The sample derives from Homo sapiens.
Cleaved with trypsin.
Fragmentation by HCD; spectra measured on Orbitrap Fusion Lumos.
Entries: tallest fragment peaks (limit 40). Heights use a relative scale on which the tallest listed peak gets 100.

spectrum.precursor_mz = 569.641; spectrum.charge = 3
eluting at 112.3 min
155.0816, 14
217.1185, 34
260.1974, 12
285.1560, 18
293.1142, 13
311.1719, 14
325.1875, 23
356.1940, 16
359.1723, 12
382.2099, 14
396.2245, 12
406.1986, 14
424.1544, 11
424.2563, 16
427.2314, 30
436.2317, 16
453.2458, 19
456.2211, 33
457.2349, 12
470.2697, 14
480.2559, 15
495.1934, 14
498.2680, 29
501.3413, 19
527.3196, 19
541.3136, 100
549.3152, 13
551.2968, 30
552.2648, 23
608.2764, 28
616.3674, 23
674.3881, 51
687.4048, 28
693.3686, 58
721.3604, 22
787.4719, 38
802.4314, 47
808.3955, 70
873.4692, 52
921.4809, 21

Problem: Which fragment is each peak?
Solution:
260.1974 y2
406.1986 int YEL
424.1544 int MYE
495.1934 int AMYE
501.3413 y4
541.3136 y10-H2O++
608.2764 b5
616.3674 y5
687.4048 y6
693.3686 a6
721.3604 b6
802.4314 y7
873.4692 y8

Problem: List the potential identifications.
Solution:
1. IAMYELLADADIQLK - secure

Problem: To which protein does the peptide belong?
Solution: Laminin subunit alpha-3 (LAMA3, Q16787), residues 1009 to 1023.

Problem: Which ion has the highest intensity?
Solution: At m/z 541.3136: y10-H2O++, corresponding to the last 10 residues (LLADADIQLK), charge 2+ after loss of water.